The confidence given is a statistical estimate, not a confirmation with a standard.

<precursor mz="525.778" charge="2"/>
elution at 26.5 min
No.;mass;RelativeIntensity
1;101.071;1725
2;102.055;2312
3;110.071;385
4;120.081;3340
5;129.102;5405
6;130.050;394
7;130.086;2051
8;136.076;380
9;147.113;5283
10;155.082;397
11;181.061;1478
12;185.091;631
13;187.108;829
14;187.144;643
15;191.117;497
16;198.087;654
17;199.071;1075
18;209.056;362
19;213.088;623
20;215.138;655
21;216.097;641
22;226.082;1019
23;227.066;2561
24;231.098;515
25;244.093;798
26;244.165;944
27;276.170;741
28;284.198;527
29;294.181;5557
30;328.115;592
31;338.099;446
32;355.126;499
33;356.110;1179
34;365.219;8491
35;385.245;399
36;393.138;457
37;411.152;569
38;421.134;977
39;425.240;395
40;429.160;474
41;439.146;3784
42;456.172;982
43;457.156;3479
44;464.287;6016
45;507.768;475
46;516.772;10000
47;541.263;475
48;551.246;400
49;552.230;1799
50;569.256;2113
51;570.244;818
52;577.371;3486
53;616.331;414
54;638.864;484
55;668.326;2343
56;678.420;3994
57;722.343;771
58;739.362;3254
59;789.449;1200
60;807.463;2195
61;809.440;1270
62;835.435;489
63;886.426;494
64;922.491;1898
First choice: QDETLVAFK [firm]
PTMs: none | Formula: C47H75N11O16 | Matched intensity: 80% | Protein: Sulfite oxidase (Celly_3002, F0RCT7) | Residues: 209-217 | Peptide ends: one end was not made by the enzyme
Peaks accounted for:
- a1+, 101.071
- imm(E), 102.055
- imm(F), 120.081
- y1-H2O+, 129.102
- y1-NH3+, 130.086
- y1+, 147.113
- TL-CO internal, 187.144
- ET-H2O internal, 213.088
- TL internal, 215.138
- a2+, 216.097
- b2-H2O+, 226.082
- b2-NH3+, 227.066
- ET internal, 231.098
- b2+, 244.093
- y2-H2O+, 276.170
- LVA internal, 284.198
- y2+, 294.181
- b3-H2O+, 355.126
- b3-NH3+, 356.110
- y3+, 365.219
- TLVA internal, 385.245
- b4-H2O+, 456.172
- b4-NH3+, 457.156
- y4+, 464.287
- prec-H2O++, 516.772
- b5-H2O+, 569.256
- b5-NH3+, 570.244
- y5+, 577.371
- b6-H2O+, 668.326
- y6+, 678.420
- b7-H2O+, 739.362
- y7-H2O+, 789.449
- y7+, 807.463
- b8-H2O+, 886.426
- y8+, 922.491

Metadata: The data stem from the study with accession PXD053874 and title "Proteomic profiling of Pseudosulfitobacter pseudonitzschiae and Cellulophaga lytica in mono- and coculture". The study covers Cellulophaga lytica and Pseudosulfitobacter pseudonitzschiae. The sample: material: cells from agar colonies; medium: RMAR agar (1.2% agar). The enzyme used for digestion was trypsin. For these measurements the instrument was Orbitrap Exploris 480 and fragmentation was done by HCD.